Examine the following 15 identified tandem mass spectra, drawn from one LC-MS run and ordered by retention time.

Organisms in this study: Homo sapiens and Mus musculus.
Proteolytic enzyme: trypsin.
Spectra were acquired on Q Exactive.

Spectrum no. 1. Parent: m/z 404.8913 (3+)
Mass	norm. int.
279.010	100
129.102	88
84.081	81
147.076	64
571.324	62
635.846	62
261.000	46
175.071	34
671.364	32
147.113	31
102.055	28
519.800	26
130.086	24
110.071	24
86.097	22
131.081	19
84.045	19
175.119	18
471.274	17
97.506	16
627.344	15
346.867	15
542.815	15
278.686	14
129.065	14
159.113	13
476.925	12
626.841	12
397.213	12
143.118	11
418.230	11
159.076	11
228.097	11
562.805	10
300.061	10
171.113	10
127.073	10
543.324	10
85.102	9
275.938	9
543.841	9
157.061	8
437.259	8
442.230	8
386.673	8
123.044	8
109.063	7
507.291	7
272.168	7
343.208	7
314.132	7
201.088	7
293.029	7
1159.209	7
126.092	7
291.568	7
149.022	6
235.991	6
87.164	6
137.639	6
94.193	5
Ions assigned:
- imm E-H2O, 84.045
- imm L/I, 86.097
- imm E, 102.055
- y1, 175.119
- b2, 201.088
- y2, 272.168
- y3, 343.208
- y5, 543.324
- y11-NH3^2, 562.805
- y11^2, 571.324
Candidates, best first:
1. AELEGVAVTAPR [fairly confident]
Cleavages seen: 6 of 11 | Neutral mass: 1211.652 Da | Stretches of unproven order: L3-A7, V8-T9

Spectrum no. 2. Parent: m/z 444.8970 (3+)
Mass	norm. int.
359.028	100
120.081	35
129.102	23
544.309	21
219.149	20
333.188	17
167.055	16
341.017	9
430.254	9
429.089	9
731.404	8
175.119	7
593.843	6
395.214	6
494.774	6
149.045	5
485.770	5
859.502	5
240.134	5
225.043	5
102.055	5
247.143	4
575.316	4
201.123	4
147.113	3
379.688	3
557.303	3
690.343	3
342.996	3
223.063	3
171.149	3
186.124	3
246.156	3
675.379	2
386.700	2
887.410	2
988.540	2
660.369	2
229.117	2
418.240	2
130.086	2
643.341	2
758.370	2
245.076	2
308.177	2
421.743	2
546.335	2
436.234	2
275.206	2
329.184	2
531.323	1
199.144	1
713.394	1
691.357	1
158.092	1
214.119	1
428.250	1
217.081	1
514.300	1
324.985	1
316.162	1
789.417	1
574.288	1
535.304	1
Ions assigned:
- imm E, 102.055
- y1-NH3, 158.092
- y1, 175.119
- b2, 186.124
- y2, 246.156
- y3-NH3, 316.162
- y3, 333.188
- b7^2, 379.688
- b5, 514.300
- y5-H2O, 557.303
- y10^2, 574.288
- y5, 575.316
- b6, 643.341
- y6, 690.343
- b7, 758.370
- b8, 887.410
Candidates, best first:
1. GKKEAEDELSAR [fairly confident]
Cleavages seen: 8 of 11 | Taxon: Homo sapiens | Neutral mass: 1331.669 Da | Stretches of unproven order: G1-K2, K3-A5
Likely interfering peptide: FVVEKAEQQKK/3 at m/z 445.25, with y1 147.113, b2 247.143, y2 275.206, y4 531.323, y5 660.369, y6 731.404, y7 859.502, y8 988.540

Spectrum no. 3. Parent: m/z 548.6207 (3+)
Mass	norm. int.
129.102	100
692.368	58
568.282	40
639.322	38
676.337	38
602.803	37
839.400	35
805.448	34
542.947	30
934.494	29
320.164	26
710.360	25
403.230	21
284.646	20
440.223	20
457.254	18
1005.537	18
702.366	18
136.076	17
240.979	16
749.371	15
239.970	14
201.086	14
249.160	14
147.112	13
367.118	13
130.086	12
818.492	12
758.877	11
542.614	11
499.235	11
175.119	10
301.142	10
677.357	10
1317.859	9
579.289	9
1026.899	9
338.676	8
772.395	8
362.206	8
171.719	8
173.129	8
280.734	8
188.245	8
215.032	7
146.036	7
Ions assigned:
- y1-H2O, 129.102
- y1-NH3, 130.086
- y1, 147.112
- internal AE, 201.086
- b5^2, 284.646
- b6^2, 320.164
- y8^2, 403.230
- b4, 440.223
- precursor-H2O^3, 542.614
- precursor-NH3^3, 542.947
- b5, 568.282
- b6, 639.322
- y7, 692.368
- b7, 710.360
- b15^2, 749.371
- y8, 805.448
- b8, 839.400
- y9, 934.494
- y10, 1005.537
Candidates, best first:
1. RAPDQAAEIGSRGSTK [fairly confident]
Cleavages seen: 7 of 15 | Taxon: Homo sapiens | Neutral mass: 1642.840 Da | Stretches of unproven order: R1-D4, G10-T15

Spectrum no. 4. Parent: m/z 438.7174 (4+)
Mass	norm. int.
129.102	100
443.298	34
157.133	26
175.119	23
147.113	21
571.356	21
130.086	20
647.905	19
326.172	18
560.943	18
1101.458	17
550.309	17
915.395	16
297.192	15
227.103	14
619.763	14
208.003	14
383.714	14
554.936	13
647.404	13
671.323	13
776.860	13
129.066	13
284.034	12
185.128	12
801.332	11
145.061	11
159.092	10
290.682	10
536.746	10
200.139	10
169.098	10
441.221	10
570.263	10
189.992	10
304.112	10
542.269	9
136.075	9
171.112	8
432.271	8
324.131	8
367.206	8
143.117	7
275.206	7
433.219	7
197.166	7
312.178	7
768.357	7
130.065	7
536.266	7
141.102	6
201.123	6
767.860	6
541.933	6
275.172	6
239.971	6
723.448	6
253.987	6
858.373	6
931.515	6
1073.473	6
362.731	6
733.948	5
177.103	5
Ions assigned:
- b2, 129.066
- y1-H2O, 129.102
- y1-NH3, 130.086
- y1, 147.113
- imm W, 159.092
- y2, 275.206
- y5^2, 290.682
- internal PAK, 297.192
- internal GEH, 324.131
- y7^2, 383.714
- y4, 443.298
- y14^3, 541.933
- y14^3 13C, 542.269
- y15^3, 560.943
Candidates, best first:
1. AGGDRVWEDGEHPAKK [confident]
Cleavages seen: 7 of 15 | Taxon: Homo sapiens | Neutral mass: 1750.840 Da | Stretches of unproven order: G3-D9, G10-E11, P13-A14

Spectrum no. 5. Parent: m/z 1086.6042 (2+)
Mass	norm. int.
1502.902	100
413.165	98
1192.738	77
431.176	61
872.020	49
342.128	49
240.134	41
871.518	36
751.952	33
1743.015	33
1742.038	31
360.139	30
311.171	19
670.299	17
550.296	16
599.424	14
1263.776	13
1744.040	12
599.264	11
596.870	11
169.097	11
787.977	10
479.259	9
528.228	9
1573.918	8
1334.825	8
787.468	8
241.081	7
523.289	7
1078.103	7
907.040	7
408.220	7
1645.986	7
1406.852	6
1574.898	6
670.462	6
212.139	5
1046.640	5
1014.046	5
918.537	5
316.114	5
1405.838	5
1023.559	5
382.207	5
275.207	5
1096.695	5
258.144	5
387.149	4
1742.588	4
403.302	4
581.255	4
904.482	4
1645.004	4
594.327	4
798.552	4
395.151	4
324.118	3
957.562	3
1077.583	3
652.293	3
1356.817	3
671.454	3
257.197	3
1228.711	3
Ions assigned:
- internal AP, 169.097
- internal APA, 240.134
- b2-H2O, 241.081
- y2-H2O, 257.197
- internal EK, 258.144
- y2, 275.207
- internal APAA, 311.171
- b3-H2O, 342.128
- b3, 360.139
- y3, 403.302
- internal PAAPA, 408.220
- b4-H2O, 413.165
- b4, 431.176
- internal PAAPAA, 479.259
- internal PPAEK, 523.289
- b5, 528.228
- b6-H2O, 581.255
- internal PPAEKA, 594.327
- y11^2, 596.870
- b6, 599.264
- y5, 599.424
- b7-H2O, 652.293
- b7, 670.299
- y6, 670.462
- y15^2, 751.952
- y16^2, 787.468
- y16^2 13C, 787.977
- y7, 798.552
- y18^2, 871.518
- y18^2 13C, 872.020
- y19^2, 907.040
- y20^2, 957.562
- precursor-H2O^2, 1077.583
- precursor-NH3^2, 1078.103
- y11, 1192.738
- y12, 1263.776
- y13, 1334.825
- y14, 1405.838
- y14 13C, 1406.852
- y15, 1502.902
- y16, 1573.918
- y18, 1742.038
Candidates, best first:
1. (ac)-SETAPAAPAAAPPAEKAPVKKK [confident]
Cleavages seen: 15 of 21 | Taxon: Homo sapiens | Neutral mass: 2171.194 Da | Stretches of unproven order: S1-E2, P12-E15, P18-V19

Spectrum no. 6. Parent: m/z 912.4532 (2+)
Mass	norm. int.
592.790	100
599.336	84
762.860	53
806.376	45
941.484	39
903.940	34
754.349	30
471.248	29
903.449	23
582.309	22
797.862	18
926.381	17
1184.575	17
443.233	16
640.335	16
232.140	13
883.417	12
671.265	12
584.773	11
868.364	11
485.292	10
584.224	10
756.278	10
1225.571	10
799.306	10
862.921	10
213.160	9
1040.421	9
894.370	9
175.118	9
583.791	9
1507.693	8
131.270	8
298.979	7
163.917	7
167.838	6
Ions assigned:
- y1, 175.118
- b2, 213.160
- y2, 232.140
- y8^2, 471.248
- y4, 485.292
- y5-NH3, 582.309
- y10-H2O^2, 583.791
- y10^2, 592.790
- y5, 599.336
- b6, 640.335
- y13-NH3^2, 754.349
- y13^2, 762.860
- y14-NH3^2, 797.862
- y14^2, 806.376
- y15^2, 862.921
- b8, 883.417
- precursor-H2O^2, 903.449
- precursor-NH3^2, 903.940
- y8, 941.484
- y10, 1184.575
- b11, 1225.571
- y13-NH3, 1507.693
Candidates, best first:
1. VLSPQDQDVQDNPRGR [confident]
Cleavages seen: 9 of 15 | Taxon: Homo sapiens | Neutral mass: 1822.892 Da | Stretches of unproven order: P4-D6, Q7-D8, V9-D11, P13-R14

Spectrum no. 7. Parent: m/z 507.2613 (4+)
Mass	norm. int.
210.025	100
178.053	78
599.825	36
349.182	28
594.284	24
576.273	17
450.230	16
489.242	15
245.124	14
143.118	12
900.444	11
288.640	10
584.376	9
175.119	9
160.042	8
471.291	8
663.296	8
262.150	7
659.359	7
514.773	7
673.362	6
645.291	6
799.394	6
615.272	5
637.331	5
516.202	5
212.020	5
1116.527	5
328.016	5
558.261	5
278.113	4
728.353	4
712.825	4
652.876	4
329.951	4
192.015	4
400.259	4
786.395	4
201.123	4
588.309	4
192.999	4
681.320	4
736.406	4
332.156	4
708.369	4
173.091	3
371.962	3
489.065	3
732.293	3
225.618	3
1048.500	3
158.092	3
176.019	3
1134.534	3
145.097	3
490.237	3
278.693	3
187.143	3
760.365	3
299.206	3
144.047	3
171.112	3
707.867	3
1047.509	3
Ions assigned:
- a2, 143.118
- internal TA-CO, 145.097
- y1-NH3, 158.092
- b2, 171.112
- internal TA, 173.091
- y1, 175.119
- y4^2, 225.618
- y2-NH3, 245.124
- y2, 262.150
- y6-H2O^2, 288.640
- b3, 299.206
- y3-NH3, 332.156
- y3, 349.182
- b4, 400.259
- y4, 450.230
- b5, 471.291
- y5-H2O, 489.242
- internal ERDD, 516.202
- y6-H2O, 576.273
- b6, 584.376
- y6, 594.284
- b11^2, 599.825
- b12^2, 673.362
- y7, 681.320
- b13-H2O^2, 707.867
- b13-NH3^2, 708.369
- y13-H2O^2, 712.825
Candidates, best first:
1. GLKTALVERDDFSSGTSSR [confident]
Cleavages seen: 12 of 18 | Neutral mass: 2025.016 Da | Stretches of unproven order: G1-L2, V7-D11, S14-G15

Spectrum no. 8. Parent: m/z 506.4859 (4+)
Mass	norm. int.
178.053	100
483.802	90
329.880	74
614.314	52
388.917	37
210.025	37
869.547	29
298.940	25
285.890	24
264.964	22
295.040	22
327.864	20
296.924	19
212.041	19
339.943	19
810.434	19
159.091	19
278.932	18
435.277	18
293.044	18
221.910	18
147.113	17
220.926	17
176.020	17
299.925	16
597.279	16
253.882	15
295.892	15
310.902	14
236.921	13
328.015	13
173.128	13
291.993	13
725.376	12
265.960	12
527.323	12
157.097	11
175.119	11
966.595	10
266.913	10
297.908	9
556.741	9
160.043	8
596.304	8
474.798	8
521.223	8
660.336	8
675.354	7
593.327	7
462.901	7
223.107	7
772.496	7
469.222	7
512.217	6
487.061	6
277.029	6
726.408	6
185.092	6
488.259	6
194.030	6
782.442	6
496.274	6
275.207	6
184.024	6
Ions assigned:
- imm W, 159.091
- y1, 175.119
- y3, 469.222
- b11-H2O^2, 512.217
- b11^2, 521.223
- b12^2, 556.741
- y4, 597.279
- y5, 725.376
Candidates, best first:
1. HTGGGRESGSDAWKQYMR [fairly confident]
Cleavages seen: 6 of 17 | Neutral mass: 2021.914 Da | Stretches of unproven order: H1-D11, Y16-M17
Likely interfering peptide: KLEEGGPVYSPPAEVVVKK/4 at m/z 507.29, with y1 147.113, y2 275.207, b6 614.314, y7 772.496, b8 810.434, y8 869.547, y9 966.595

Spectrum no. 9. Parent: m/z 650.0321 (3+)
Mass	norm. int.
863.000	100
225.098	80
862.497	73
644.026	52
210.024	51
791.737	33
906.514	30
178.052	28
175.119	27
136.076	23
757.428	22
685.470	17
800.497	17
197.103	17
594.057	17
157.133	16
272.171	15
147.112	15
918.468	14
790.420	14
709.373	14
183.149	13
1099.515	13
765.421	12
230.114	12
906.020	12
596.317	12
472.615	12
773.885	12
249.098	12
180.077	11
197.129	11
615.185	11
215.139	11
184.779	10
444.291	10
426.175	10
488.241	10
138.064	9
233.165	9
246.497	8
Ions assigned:
- y1, 175.119
- a2, 197.103
- b2, 225.098
- y4, 444.291
- precursor-H2O^3, 644.026
- y6, 685.470
- y14^2, 757.428
- y7, 800.497
- y16^2, 862.497
- y16^2 13C, 863.000
- y17^2, 906.020
Candidates, best first:
1. HSPLTQMGPAKDKLVIGR [fairly confident]
Cleavages seen: 7 of 17 | Taxon: Homo sapiens | Neutral mass: 1947.074 Da | Stretches of unproven order: P3-L4, T5-K11, K13-L14, V15-G17

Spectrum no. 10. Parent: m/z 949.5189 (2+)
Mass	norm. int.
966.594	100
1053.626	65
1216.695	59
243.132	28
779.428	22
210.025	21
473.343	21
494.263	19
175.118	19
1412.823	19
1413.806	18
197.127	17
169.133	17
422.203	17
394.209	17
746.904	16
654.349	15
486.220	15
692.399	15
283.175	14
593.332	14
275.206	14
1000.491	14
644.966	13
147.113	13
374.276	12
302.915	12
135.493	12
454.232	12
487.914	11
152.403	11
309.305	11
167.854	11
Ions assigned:
- y1, 147.113
- internal PV-CO, 169.133
- internal PV, 197.127
- b2, 243.132
- y2, 275.206
- y3, 374.276
- y4, 473.343
- b5, 486.220
- internal PPAEV, 494.263
- internal PPAEVV, 593.332
- y9, 966.594
- y10, 1053.626
- y11, 1216.695
- y13, 1412.823
Candidates, best first:
1. LEEGGPVYSPPAEVVVKK [confident]
Cleavages seen: 9 of 17 | Taxon: Homo sapiens | Neutral mass: 1897.023 Da | Stretches of unproven order: L1-E2, E3-G5, P6-V7, P10-V14

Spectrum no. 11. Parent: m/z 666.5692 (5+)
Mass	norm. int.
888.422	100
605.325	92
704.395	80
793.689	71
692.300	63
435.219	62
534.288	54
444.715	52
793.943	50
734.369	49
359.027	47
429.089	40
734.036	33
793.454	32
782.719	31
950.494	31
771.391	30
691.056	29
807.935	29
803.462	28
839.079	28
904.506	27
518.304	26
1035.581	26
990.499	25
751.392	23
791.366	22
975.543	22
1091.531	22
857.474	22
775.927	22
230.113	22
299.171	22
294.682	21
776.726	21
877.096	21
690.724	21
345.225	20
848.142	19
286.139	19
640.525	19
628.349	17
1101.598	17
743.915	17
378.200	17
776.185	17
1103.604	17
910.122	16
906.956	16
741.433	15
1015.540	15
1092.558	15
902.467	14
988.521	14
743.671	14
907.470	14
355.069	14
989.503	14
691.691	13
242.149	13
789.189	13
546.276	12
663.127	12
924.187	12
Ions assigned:
- b3, 230.113
- y4, 378.200
- y5, 435.219
- y6, 534.288
- y7, 605.325
- y21^3, 690.724
- y21^3 13C, 691.056
- y8, 704.395
- b8-NH3, 771.391
- y9, 803.462
- y10, 904.506
- y28^3, 924.187
- y11, 975.543
- b11, 1015.540
- y21^2, 1035.581
- y12, 1103.604
Candidates, best first:
1. SAAETVTKGGIMLPEKSQGKVLQATVVAVGSGSK [fairly confident]
Cleavages seen: 13 of 33 | Taxon: Homo sapiens | Neutral mass: 3327.810 Da | Stretches of unproven order: S1-A3, E4-V6, T7-I11, M12-L13, P14-L22, S31-K34

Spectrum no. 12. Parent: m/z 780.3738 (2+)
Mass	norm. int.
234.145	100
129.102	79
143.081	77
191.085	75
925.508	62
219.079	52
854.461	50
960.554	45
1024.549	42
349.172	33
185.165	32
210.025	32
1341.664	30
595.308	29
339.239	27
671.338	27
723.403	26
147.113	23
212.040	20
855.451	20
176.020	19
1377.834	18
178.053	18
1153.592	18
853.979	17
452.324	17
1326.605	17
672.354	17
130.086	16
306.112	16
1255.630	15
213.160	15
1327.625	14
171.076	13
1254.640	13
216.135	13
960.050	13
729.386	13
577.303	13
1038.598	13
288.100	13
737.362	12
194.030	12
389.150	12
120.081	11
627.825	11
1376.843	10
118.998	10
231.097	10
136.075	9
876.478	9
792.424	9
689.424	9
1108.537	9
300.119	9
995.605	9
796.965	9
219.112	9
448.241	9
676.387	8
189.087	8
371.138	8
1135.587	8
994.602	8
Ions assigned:
- imm F, 120.081
- y1-H2O, 129.102
- y1-NH3, 130.086
- y1, 147.113
- internal ST-H2O, 171.076
- internal ST, 189.087
- a2, 191.085
- y2-H2O, 216.135
- b2, 219.079
- internal TE, 231.097
- y2, 234.145
- b3-H2O, 288.100
- b3, 306.112
- y3, 349.172
- b4-H2O, 389.150
- y4, 448.241
- y10^2, 577.303
- y5, 595.308
- y11^2, 627.825
- y12^2, 671.338
- y6, 723.403
- y9, 1024.549
- y10-H2O, 1135.587
- y10, 1153.592
- y11, 1254.640
- b12, 1326.605
- y12, 1341.664
Candidates, best first:
1. SMSTEGLMKFVDSK [confident]
Cleavages seen: 10 of 13 | Taxon: Homo sapiens | Neutral mass: 1558.733 Da | Stretches of unproven order: S1-M2, G6-M8

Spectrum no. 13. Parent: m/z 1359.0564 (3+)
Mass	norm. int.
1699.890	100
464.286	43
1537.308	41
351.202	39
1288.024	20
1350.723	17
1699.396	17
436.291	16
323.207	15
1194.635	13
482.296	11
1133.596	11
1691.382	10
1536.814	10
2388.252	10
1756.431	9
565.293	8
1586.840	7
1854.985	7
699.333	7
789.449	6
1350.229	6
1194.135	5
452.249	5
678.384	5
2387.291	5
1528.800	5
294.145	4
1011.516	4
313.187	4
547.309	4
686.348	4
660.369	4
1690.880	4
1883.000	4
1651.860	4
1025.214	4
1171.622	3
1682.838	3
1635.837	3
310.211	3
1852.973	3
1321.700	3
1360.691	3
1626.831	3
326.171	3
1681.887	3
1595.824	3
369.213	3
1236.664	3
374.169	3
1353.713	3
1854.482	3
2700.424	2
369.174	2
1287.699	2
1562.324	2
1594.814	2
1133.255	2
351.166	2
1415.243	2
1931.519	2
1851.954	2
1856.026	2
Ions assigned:
- b3-H2O, 294.145
- b4-H2O, 351.166
- b4, 369.174
- b6, 565.293
- b7-H2O, 660.369
- b7, 678.384
- y21^2, 1194.135
- y21^2 13C, 1194.635
- y24^2, 1350.229
- y24^2 13C, 1350.723
- y27^2, 1536.814
- y13, 1594.814
- y13 13C, 1595.824
- y14, 1681.887
- y30-NH3^2, 1690.880
- y30-NH3^2 13C, 1691.382
- y30^2, 1699.396
- y16, 1851.954
- y16 13C, 1852.973
- b18, 1883.000
- y21, 2387.291
Candidates, best first:
1. (ac)-ATPGPVIPEVPFEPSKPPVIEGLSPTVYRNPESFKEK [fairly confident]
Cleavages seen: 10 of 36 | Taxon: Homo sapiens | Neutral mass: 4074.147 Da | Stretches of unproven order: A1-G4, P5-V6, P8-V10, P11-E13, P14-K16, V19-E21, G22-L23, P25-K37

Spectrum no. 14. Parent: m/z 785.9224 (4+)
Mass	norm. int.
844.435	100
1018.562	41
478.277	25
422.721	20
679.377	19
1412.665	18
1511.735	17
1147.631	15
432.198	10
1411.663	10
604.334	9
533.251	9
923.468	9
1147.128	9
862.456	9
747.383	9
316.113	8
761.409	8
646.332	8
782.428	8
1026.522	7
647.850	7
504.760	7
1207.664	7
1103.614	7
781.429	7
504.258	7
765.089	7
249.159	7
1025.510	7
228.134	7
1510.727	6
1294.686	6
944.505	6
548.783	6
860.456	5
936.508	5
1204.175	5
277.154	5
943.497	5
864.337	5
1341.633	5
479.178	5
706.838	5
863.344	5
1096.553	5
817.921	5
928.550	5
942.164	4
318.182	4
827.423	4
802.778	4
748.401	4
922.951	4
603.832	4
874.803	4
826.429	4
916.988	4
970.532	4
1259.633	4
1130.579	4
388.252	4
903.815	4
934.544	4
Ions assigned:
- b3, 318.182
- y4, 388.252
- y17^3, 604.334
- y20^3, 679.377
- y23^3, 765.089
- precursor-H2O^4, 781.429
- y24^3, 802.778
- y26^3, 874.803
- y27^3, 903.815
- y9, 928.550
- b28^3, 942.164
- y20^2, 1018.562
- y22^2, 1103.614
- y23^2, 1147.128
- y23^2 13C, 1147.631
Candidates, best first:
1. GFLNSSELSGLPAGPDREGSLKDQLALAIGK [fairly confident]
Cleavages seen: 11 of 30 | Taxon: Homo sapiens | Neutral mass: 3139.660 Da | Stretches of unproven order: G1-L3, S6-E7, G10-L11, P12-G14, P15-K22, D23-L27, I29-K31
Likely interfering peptide: HLGGIPWTYAEDAVPTLTPC(cam)R/3 at m/z 785.39, with b5 478.277, y4 533.251, y5 646.332, y6 747.383, b7 761.409, y7 844.435, b8 862.456, y8 943.497, b10 1096.553, b13 1411.663, b14 1510.727

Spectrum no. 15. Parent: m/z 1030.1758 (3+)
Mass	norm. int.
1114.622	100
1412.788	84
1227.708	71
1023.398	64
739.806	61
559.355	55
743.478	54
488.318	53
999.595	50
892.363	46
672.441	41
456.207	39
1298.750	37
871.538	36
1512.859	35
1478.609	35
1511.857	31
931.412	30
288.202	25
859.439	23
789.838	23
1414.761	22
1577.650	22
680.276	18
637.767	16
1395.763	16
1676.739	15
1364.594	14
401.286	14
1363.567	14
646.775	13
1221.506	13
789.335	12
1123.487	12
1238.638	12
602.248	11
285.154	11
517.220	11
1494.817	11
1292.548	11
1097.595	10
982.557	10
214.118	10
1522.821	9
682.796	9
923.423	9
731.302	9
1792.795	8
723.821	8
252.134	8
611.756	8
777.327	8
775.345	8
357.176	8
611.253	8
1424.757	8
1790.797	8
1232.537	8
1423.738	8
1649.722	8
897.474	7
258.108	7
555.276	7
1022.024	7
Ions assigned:
- internal VN, 214.118
- internal AAD, 258.108
- internal VNA, 285.154
- y2, 288.202
- internal LDQ, 357.176
- y3, 401.286
- internal PTAAD, 456.207
- y4, 488.318
- b5, 517.220
- internal PTAADV, 555.276
- y5, 559.355
- b11-H2O^2, 602.248
- b11^2, 611.253
- b11^2 13C, 611.756
- b12-H2O^2, 637.767
- b12^2, 646.775
- y6, 672.441
- b6, 680.276
- b14-NH3^2, 731.302
- b14^2, 739.806
- y7, 743.478
- b7, 777.327
- b15^2, 789.335
- b15^2 13C, 789.838
- y8, 871.538
- b8, 892.363
- b18^2, 931.412
- y9-NH3, 982.557
- y9, 999.595
- b9, 1023.398
- y10-NH3, 1097.595
- y10, 1114.622
- b11, 1221.506
- y11, 1227.708
- b12, 1292.548
- y12, 1298.750
- b13, 1363.567
- y13-NH3, 1395.763
- y13, 1412.788
- b14, 1478.609
- y14-NH3, 1494.817
- y14, 1511.857
- y14 13C, 1512.859
- b15, 1577.650
- b16, 1676.739
- b17, 1790.797
Candidates, best first:
1. MDGGRYPDMPTAADVVNALDQQALASILR [confident]
Cleavages seen: 22 of 28 | Taxon: Homo sapiens | Neutral mass: 3087.506 Da | Stretches of unproven order: M1-R5, P10-T11, L28-R29